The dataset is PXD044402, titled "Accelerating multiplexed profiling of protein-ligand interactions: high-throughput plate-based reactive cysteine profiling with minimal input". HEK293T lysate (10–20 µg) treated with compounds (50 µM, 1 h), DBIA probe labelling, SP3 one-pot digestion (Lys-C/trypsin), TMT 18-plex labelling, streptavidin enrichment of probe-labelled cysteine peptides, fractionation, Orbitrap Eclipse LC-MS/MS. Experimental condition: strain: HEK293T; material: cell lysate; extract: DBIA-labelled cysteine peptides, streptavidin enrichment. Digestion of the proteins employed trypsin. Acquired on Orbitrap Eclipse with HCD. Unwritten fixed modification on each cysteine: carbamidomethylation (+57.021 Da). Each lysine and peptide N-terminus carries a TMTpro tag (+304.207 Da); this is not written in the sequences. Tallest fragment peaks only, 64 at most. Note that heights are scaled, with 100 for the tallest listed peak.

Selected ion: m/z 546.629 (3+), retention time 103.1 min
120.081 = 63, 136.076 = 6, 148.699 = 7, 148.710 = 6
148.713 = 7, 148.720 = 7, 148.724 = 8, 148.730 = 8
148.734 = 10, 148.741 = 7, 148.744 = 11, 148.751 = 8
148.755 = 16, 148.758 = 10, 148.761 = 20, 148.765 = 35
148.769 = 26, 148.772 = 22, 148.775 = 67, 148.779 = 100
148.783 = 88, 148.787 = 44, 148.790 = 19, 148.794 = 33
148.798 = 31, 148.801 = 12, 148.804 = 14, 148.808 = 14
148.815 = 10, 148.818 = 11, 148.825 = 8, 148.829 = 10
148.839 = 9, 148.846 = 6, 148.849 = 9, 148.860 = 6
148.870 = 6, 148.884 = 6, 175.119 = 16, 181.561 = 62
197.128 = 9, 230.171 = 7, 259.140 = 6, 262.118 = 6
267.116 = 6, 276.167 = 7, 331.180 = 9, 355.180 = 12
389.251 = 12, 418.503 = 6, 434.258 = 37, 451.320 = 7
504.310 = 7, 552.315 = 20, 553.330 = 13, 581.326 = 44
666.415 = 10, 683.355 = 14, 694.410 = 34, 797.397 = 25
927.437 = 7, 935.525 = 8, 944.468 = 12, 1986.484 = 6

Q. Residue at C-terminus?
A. Arginine (R).

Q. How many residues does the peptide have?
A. Its length is 10 residues.

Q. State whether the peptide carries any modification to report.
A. None to report.

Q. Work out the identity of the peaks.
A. y1 = 175.119, y2 = 276.167, y3 = 389.251, y4 = 552.315, y5 = 683.355, y6 = 797.397, y7 = 944.468, b1 = 434.258, b2 = 581.326, b3 = 694.410, y2-NH3 = 259.140, y7-NH3 = 927.437, a2 = 553.330, a3 = 666.415, Imm-F = 120.081, Imm-Y = 136.076

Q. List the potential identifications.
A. EFLFNMYLTR - confident